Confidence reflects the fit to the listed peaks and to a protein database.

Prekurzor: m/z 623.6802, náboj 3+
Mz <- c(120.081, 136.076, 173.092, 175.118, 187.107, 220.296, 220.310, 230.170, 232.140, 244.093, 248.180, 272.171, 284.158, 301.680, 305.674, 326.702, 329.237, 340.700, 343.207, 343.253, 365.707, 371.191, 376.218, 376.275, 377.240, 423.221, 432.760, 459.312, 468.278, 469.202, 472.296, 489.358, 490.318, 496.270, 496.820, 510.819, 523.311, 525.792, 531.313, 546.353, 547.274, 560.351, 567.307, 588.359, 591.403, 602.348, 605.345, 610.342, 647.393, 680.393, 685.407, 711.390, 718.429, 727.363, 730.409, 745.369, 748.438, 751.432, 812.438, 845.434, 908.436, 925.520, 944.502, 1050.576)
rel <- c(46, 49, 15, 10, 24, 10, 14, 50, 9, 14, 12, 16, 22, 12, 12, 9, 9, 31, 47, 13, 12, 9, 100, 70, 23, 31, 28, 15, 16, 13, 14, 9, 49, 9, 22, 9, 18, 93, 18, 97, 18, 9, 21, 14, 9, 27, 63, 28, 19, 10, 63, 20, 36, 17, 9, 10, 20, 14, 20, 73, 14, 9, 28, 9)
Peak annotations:
y1: 376.275
y2: 523.311
y3: 610.342
y3^2: 305.674
y4: 711.390
y5: 812.438
y6: 925.520
b1: 377.240
b3: 531.313
b4: 602.348
b5: 730.409
b6: 845.434
b7: 944.502
y2-64: 459.312
y4-64: 647.393
y5-64: 748.438
internal PGAQD: 469.202
immonium F: 120.081
tag ion: 230.170
Likeliest peptide: (tmt)-FPGAQDVLTTSM(ox)K(tmt) (0.99)
Chemical formula: C77[13C]8H139N17[15N]2O25S | Calculated mass: 1868.0119 Da | Precursor mass error: +3.7 ppm | Intensity explained: 32% | Cleavages seen: 11 of 12 | From protein: Carbamoyl phosphate synthase large chain (carB, A0ABX6NID7) | Residues: 366-378 | Taxon: Oceanidesulfovibrio marinus

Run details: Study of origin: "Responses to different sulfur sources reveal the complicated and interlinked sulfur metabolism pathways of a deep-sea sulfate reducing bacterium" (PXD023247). The sample was taken from Oceanidesulfovibrio marinus. The sample: run type: fraction series; strain: CS1; material: cells. Proteins were cut into peptides with trypsin. Run on Q Exactive Plus, fragmented with HCD.